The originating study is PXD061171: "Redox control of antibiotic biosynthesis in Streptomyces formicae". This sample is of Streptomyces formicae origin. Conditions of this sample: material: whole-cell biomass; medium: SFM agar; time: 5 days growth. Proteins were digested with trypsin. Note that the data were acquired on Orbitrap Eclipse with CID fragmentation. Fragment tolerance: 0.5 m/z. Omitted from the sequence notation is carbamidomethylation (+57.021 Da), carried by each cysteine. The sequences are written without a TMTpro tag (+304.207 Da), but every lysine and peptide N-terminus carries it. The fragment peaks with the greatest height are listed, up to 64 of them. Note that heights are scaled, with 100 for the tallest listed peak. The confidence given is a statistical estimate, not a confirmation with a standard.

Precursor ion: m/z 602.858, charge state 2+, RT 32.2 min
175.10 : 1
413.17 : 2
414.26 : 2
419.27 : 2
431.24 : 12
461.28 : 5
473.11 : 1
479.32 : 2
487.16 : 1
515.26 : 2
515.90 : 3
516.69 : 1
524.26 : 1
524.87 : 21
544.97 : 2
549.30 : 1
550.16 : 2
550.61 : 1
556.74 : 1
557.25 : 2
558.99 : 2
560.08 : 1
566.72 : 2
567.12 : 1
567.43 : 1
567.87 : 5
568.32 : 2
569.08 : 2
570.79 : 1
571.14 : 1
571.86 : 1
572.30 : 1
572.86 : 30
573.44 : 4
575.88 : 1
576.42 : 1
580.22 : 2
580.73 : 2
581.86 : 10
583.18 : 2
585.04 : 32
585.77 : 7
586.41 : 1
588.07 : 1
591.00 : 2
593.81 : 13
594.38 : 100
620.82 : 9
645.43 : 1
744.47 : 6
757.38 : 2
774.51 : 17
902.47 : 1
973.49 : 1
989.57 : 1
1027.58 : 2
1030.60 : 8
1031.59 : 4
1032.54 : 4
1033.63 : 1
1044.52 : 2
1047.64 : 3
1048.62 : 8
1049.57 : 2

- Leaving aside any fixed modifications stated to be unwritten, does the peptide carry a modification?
  No, none to report.

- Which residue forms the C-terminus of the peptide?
  Arginine (R)

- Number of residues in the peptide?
  The peptide is 8 residues long.

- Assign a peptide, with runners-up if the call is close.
  #1 RAIEQAGR	firm, 98%

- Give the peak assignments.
  b4: 774.51
p-H2O++: 593.81
y4: 431.24
b7: 1030.60
y7: 744.47
b1: 461.28
b7 13C: 1031.59
b7++: 515.90
y4-NH3: 414.26
y4-H2O: 413.17

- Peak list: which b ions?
  b1, b4 and b7.

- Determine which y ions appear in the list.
  y4 and y7.